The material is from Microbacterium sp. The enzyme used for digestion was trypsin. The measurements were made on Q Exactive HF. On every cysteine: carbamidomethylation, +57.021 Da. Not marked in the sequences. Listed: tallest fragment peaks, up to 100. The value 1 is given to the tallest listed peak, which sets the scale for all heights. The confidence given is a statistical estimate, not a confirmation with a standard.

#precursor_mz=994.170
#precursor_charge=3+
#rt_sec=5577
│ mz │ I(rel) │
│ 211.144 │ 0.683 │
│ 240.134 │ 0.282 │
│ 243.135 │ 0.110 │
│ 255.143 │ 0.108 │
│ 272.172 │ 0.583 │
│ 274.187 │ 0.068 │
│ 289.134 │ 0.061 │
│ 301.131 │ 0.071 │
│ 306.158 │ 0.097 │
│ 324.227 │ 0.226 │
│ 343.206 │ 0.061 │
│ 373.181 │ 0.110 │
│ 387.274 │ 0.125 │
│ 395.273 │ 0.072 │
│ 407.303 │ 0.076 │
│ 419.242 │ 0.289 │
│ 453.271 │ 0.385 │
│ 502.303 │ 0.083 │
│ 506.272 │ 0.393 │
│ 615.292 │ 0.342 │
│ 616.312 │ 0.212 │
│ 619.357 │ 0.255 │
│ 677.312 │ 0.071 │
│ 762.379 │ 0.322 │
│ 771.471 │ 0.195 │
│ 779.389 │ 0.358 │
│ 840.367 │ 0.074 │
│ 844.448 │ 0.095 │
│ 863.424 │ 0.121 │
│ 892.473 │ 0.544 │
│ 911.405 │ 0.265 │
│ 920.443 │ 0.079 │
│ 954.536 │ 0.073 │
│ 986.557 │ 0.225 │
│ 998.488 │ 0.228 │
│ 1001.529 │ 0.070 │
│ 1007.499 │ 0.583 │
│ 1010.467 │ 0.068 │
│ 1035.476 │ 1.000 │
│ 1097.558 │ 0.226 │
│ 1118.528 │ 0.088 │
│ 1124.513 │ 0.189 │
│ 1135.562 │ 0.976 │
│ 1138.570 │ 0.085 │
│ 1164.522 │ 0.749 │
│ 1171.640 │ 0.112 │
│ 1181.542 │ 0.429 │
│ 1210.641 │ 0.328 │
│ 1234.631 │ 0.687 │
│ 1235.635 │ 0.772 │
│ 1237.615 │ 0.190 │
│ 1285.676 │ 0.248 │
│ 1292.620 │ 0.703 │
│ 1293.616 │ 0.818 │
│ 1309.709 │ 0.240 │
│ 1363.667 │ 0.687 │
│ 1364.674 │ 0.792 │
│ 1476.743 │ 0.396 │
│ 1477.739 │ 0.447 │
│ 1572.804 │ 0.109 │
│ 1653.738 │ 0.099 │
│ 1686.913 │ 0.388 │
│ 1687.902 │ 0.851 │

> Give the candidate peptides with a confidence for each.
  TDRLEYTGDDKPLLEVQDLCISFPR	90%

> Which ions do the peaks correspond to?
[(255.143, "y2-17"), (272.172, "y2"), (324.227, "internal-PLL"), (373.181, "b3"), (419.242, "y3"), (453.271, "internal-PLLE"), (506.272, "y4"), (619.357, "y5"), (779.389, "y6"), (892.473, "y7"), (1007.499, "y8"), (1118.528, "y9-17"), (1135.562, "y9"), (1234.631, "y10"), (1235.635, "y10 M+1"), (1363.667, "y11"), (1364.674, "y11 M+1"), (1476.743, "y12"), (1477.739, "y12 M+1"), (1572.804, "y13-17")]
Probably co-isolated: AEALRDAGVDVLVVDTANGQSQGVIDLVR/3 at m/z 994.19, with y2 274.187, y3 387.274, y4 502.303, y7 771.471, b10 998.488, b11 1097.558, y11 1171.640, b12 1210.641, b13 1309.709